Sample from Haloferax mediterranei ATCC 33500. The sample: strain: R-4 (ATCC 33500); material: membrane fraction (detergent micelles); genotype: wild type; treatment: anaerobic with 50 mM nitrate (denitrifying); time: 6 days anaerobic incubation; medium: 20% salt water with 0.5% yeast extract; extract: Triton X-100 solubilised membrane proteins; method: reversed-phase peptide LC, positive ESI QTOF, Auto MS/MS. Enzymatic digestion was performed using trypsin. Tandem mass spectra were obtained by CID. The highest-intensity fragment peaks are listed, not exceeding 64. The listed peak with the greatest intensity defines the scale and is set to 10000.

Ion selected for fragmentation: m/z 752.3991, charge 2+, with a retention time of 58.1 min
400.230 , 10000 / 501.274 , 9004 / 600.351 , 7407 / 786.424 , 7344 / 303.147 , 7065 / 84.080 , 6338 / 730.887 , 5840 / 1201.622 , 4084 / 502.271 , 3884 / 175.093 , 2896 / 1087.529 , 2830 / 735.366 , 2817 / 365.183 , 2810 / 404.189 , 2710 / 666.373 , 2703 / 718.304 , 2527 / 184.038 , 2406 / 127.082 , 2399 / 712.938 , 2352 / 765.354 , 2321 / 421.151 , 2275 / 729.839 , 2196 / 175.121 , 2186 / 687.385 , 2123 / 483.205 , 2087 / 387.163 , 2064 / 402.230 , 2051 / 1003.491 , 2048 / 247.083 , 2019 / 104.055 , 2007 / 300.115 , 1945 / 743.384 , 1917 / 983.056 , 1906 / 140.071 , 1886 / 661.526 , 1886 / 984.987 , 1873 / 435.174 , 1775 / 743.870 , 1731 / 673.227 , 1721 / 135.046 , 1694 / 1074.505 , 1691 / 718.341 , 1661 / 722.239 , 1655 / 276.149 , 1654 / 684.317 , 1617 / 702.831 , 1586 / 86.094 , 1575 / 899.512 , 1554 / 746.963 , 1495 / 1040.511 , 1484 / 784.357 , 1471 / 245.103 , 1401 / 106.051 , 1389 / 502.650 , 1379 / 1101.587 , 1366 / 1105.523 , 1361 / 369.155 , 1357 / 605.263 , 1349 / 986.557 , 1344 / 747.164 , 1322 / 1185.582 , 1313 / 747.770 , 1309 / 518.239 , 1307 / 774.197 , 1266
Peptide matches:
1. MK(+43.01)TNSLWVTPQR 80%
2. (+43.01)-MKTNSLWVTPQR 5%
Too few site-determining ions to place the modification firmly.
Measured neutral mass: 1502.784 Da
Marked peaks for the first candidate: 175.121 y1 +R | 400.230 y3 +PQ | 501.274 y4 +T | 600.351 y5 +V | 786.424 y6 +W | 899.512 y7 +L | 986.557 y8 +S | 303.147 b2 +MK(+43.01) | 404.189 b3 +T | 518.239 b4 +N | 605.263 b5 +S | 718.341 b6 +L | 1003.491 b8 +WV | 1201.622 b10 +TP | 387.163 b3-17 | 1087.529 b9-17 | 743.384 precursor-18^2+ | 743.870 precursor-17^2+ | 86.094 imm L/I | 104.055 imm M